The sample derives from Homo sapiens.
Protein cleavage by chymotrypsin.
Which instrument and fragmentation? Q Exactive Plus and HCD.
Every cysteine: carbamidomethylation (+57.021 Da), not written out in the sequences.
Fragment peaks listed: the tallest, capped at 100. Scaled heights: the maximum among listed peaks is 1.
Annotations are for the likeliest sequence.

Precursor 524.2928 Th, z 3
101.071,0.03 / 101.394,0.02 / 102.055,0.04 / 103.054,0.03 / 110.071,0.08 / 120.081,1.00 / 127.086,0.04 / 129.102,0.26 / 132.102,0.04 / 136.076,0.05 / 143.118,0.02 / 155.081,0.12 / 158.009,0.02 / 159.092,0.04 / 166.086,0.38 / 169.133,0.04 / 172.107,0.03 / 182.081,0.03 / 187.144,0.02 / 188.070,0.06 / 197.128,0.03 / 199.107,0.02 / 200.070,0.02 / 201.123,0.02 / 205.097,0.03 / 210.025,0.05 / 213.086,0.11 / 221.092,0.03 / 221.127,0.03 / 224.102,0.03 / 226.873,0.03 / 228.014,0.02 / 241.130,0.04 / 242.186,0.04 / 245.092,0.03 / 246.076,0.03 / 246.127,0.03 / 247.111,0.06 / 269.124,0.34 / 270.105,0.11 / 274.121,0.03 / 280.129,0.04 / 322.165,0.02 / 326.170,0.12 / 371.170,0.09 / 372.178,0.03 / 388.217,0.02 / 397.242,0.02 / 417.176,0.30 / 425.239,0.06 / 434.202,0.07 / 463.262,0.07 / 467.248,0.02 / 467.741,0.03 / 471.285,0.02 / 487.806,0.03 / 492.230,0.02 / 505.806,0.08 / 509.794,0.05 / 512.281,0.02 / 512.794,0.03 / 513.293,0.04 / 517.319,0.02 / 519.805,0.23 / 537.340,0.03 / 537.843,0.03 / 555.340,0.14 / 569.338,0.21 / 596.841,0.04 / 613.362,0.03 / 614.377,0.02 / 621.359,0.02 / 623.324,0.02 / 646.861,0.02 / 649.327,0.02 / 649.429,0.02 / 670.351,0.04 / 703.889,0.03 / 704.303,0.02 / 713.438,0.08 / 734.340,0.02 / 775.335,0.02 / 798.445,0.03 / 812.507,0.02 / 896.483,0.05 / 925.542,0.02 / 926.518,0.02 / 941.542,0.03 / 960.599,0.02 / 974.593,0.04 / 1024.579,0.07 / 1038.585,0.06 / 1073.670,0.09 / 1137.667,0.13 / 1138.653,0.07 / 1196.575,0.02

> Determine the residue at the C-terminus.
Phenylalanine, written F.

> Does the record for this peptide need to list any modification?
Yes. The peptide carries the following: oxidation on M3.

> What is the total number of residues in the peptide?
It has 14 residues.

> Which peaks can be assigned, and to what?
F immonium: 120.081
y1: 166.086
int PGN: 269.124
y4-NH3: 417.176
b9 2+: 519.805
b10 2+: 569.338
b10: 1137.667
int PDL: 326.170
int PG: 155.081
int PD: 213.086
b10-CH4SO: 1073.670
b6: 713.438
y4: 434.202
b8 2+: 463.262
int VPDL: 425.239
int PV-CO: 169.133
b2: 242.186
y2: 280.129
int PG-CO: 127.086
int PV: 197.128
b4: 517.319
int PVPDLV: 621.359

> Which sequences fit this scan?
IKM(+15.99)KPVPDLVPGNF
Assignment confidence: very high
Also possible: none

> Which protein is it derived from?
Fibrinogen alpha chain (FGA, P02671), residues 224 to 237.

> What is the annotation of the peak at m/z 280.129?
The peak at m/z 280.129 is the ion y2, which here means the last 2 residues (NF), charge 1+.

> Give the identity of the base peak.
That peak, m/z 120.081, is F immonium: the immonium ion of phenylalanine.